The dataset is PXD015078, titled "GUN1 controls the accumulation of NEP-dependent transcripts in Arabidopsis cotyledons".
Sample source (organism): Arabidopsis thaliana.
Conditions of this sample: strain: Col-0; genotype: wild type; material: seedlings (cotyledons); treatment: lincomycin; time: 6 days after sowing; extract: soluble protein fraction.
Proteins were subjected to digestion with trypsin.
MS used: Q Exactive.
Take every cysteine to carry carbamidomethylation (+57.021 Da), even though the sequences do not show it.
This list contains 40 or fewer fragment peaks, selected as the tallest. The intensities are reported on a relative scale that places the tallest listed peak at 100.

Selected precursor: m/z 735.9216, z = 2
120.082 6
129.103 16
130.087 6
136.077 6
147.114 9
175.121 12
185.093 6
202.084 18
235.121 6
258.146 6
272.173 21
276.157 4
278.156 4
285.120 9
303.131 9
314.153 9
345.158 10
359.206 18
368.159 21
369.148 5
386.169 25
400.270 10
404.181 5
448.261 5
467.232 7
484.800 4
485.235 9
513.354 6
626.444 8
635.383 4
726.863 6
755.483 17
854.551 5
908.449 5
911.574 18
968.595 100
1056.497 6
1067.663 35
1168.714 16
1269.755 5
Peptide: SNTTVGGVEILKPR
ID confidence: 99%
Could also be: none
Modified residues: none
Formula: C63H111N19O21
Theoretical neutral mass: 1469.8202 Da
Error: +5.7 ppm
Share of listed intensity explained: 69%
Backbone bonds with an ion: 12 of 13
Neutral mass: 1469.829 Da
What each peak is:
175.121 y1
202.084 b2
258.146 int. TVG
272.173 y2
285.120 b3-H2O
303.131 b3
386.169 b4-H2O
400.270 y3
404.181 b4
484.800 y9 2+
485.235 b5-H2O
513.354 y4
626.444 y5
635.383 y12 2+
755.483 y6
854.551 y7
911.574 y8
968.595 y9
1067.663 y10
1168.714 y11
1269.755 y12